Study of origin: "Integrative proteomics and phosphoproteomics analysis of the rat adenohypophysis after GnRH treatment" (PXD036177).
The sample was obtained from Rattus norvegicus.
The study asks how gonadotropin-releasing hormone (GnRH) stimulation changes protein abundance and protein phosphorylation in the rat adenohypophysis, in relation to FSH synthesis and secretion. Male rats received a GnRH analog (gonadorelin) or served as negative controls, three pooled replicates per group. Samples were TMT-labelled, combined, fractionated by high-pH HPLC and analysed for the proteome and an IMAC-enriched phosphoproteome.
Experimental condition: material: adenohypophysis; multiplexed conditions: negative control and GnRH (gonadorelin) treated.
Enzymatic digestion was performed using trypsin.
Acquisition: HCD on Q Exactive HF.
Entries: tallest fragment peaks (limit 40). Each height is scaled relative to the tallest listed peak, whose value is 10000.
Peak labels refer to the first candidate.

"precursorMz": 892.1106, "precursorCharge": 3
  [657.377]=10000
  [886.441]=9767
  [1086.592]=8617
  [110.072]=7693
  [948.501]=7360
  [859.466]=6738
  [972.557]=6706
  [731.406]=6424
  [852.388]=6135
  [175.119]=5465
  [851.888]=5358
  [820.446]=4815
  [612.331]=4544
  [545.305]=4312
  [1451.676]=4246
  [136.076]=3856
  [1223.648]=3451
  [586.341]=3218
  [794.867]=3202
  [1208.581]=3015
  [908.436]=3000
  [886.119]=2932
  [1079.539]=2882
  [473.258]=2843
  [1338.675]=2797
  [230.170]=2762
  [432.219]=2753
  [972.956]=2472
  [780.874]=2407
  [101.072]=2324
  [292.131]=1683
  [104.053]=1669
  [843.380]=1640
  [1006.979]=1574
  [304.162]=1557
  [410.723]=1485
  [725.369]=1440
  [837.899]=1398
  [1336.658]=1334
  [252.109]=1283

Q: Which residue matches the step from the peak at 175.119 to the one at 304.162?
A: Taking the difference yields 129.043, in agreement with glutamate (E), residue mass 129.043.

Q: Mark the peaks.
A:
175.12	y1
304.16	y2
432.22	y3
545.31	y4
731.41	y6
859.47	y7
972.56	y8
1086.59	y9
1223.65	y10
612.33	y10²⁺
1338.68	y11
473.26	b2
586.34	b3
657.38	b4
820.45	b5
948.50	b6
1079.54	b7
1208.58	b8
1336.66	b9
1451.68	b10
794.87	b11²⁺
851.89	b12²⁺
908.44	b13²⁺
725.37	y12-NH3²⁺
843.38	b12-NH3²⁺
1006.98	b15-H2O²⁺
886.44	p-NH3³⁺
252.11	int. HN
292.13	int. YQ
101.07	imm Q
104.05	imm M
110.07	imm H
136.08	imm Y
230.17	tag ion
852.39	b12²⁺ isotope

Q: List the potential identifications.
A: [TMT6plex]-NELAYQMEQDHNLQSVLQER
Conf.: confident
Alternatives: none